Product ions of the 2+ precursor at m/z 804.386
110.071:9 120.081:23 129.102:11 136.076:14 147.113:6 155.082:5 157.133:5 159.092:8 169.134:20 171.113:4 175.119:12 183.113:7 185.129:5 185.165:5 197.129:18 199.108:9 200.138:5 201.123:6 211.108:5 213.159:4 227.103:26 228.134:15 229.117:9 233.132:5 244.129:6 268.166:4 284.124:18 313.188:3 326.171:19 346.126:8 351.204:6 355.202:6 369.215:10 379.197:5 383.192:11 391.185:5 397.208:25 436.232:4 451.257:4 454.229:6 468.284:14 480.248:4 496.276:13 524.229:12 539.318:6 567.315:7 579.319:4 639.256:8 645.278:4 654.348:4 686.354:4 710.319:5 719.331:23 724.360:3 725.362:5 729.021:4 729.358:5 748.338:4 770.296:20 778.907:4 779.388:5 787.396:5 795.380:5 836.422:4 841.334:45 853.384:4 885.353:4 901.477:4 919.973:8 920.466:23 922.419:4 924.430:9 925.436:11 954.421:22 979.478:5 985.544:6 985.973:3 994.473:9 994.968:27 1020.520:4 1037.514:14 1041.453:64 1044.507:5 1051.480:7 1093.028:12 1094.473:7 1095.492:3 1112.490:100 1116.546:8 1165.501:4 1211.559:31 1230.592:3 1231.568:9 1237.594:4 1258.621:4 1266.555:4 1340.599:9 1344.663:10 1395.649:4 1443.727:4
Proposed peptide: LGPEVASLAMDSLC[Methylthio]R
How sure: firm
Competing matches: none close
Molecular formula: C66H114N18O22S3
Explained intensity: 56%
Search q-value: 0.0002
Species: Rattus norvegicus
Precursor neutral mass: 1606.757 Da
Marked peaks: internal GP 155.082 | internal LA-CO 157.133 | b2 171.113 | y1 175.119 | internal SL-H2O 183.113 | internal LA 185.129 | internal PE-CO 199.108 | internal SL 201.123 | internal EV-H2O 211.108 | internal PE 227.103 | internal EV 229.117 | b3 268.166 | internal GPE 284.124 | internal PEV 326.171 | a4 369.215 | b4-H2O 379.197 | internal GPEV 383.192 | b4 397.208 | a5 468.284 | b5 496.276 | y4 524.229 | a6 539.318 | b6 567.315 | y5 639.256 | b7 654.348 | y13-H2O^2+ 710.319 | y13^2+ 719.331 | y6 770.296 | parent-H2O^2+ 795.380 | y7 841.334 | y8 954.421 | y9 1041.453 | y10-H2O 1094.473 | y10 1112.490 | y11 1211.559 | y12 1340.599
Likely also present: KDPEGLFLQDNIIAEFSVDEK/3 at m/z 803.08, with y1 147.113 | b2 244.129 | y3 391.185 | b7 787.396 | y8 924.430 | y9 1037.514

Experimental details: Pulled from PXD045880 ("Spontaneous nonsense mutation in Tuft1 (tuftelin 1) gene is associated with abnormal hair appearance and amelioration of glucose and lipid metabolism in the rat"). Sample: Rattus norvegicus. Recorded for this sample: strain: BXH6 recombinant inbred; material: liver; genotype: wild type. Cleaved with trypsin. Note that the data were acquired on Orbitrap Exploris 480 with HCD fragmentation.